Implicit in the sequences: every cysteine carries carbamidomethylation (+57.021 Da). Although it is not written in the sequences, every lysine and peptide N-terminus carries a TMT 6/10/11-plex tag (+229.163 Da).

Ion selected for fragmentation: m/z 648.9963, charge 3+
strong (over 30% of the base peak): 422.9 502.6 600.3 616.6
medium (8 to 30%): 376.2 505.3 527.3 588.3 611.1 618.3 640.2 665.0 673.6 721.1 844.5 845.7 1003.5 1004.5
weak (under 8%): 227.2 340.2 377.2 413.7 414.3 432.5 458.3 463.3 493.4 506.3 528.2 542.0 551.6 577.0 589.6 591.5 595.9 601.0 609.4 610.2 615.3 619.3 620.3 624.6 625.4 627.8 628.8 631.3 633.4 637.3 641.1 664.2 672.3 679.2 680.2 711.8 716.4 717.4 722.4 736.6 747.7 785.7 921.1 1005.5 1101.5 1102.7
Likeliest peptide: SSAIQM(ox)GT(ph)PELEK
How sure: high
Other contenders: none
PTMs: oxidation on M6 and phosphorylation on T8
Theoretical neutral mass: 1943.9681 Da
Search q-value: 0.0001
Source protein: A-kinase anchor protein 5 (Akap5, D3YVF0)
Residues: 213-225
Neutral mass: 1943.967 Da
Assigned peaks:
376.2: y1
377.2: y1 M+1
422.9: y5^2+
502.6: b8-H3PO4^2+
505.3: y2
506.3: y2 M+1
588.3: b4
616.6: prec-H3PO4^3+
618.3: y3
619.3: y3 M+1
711.8: b11-H2O^2+
716.4: b5
717.4: b5 M+1
721.1: b11^2+
722.4: y11-H3PO4^2+
844.5: y5
1003.5: b8-H3PO4
1101.5: b8

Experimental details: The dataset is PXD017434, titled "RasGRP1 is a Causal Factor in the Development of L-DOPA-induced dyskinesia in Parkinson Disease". Organism: Mus musculus. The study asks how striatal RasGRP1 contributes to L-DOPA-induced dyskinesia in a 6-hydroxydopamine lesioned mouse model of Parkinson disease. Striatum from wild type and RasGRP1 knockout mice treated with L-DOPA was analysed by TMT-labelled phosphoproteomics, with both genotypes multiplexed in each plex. Experimental condition: material: striatum; treatment: L-DOPA; extract: phosphopeptide enrichment (Fe-NTA). Proteins were subjected to digestion with trypsin. Acquired on Orbitrap Fusion with CID. Fragment masses are of low resolution, good to about 0.5 m/z.